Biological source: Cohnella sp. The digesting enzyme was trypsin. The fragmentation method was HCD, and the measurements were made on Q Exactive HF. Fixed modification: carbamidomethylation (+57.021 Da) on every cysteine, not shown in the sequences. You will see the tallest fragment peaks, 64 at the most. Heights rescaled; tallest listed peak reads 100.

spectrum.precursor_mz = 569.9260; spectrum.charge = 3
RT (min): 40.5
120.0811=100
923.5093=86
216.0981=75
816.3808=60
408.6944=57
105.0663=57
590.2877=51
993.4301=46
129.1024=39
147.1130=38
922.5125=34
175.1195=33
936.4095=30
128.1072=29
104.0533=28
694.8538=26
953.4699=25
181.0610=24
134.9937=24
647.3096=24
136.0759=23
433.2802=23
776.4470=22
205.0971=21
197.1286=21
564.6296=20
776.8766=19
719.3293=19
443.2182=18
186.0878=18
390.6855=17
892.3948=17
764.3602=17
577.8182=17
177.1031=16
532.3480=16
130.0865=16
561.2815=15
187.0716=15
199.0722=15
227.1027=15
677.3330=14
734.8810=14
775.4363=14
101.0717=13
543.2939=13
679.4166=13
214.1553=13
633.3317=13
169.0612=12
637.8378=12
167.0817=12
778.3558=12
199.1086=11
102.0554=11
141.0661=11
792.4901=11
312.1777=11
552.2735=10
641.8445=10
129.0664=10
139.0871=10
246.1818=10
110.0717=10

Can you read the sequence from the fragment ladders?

The precursor at m/z 569.9260 with charge 3+ has a neutral mass of 1706.756 Da.

Here is the y series, read from the C-terminus and starting from water plus a proton (19.018):
y1 175.1195: +156.1017 = R
y2 312.1777: +137.0582 = H
y3 443.2182: +131.0405 = M
y4 590.2877: +147.0695 = F
y5 719.3293: +129.0416 = E
y6 816.3808: +97.0515 = P
Intact peptide (MH+) less the final y ion: 891.38 = residues not identified by this step

In the b series, reading runs from the N-terminus and begins at a proton (1.007):
b(n) 647.3096: +646.3023 = residues not identified by this step
b(n) 778.3558: +131.0462 = M
b(n) 892.3948: +114.0390 = N

Putting the steps together: <gap 646.3023>MNPEFMHR. This is not a full sequence.

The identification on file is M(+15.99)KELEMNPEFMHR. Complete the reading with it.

646.3023 Da is M(+15.99)KELE, whose residues add up to 646.300.
Its calculated mass is 1706.758 Da, and the precursor gives 1706.756.

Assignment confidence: 85%
Competing matches: MKELEM(+15.99)NPEFMHR (confidence 15%)
Peak identities for the leading candidate:
m/z 175.1195: y1 +R
m/z 312.1777: y2 +H
m/z 443.2182: y3 +M
m/z 590.2877: y4 +F
m/z 719.3293: y5 +E
m/z 816.3808: y6 +P
m/z 408.6944: y6(2+)
m/z 647.3096: b5
m/z 778.3558: b6 +M
m/z 892.3948: b7 +N
m/z 102.0554: imm E
m/z 104.0533: imm M
m/z 110.0717: imm H
m/z 120.0811: imm F
Likely also present: FGGDSMEEIR [z=2] - b2 205.0971, y5 677.3330, y6 764.3602, y8 936.4095, y9 993.4301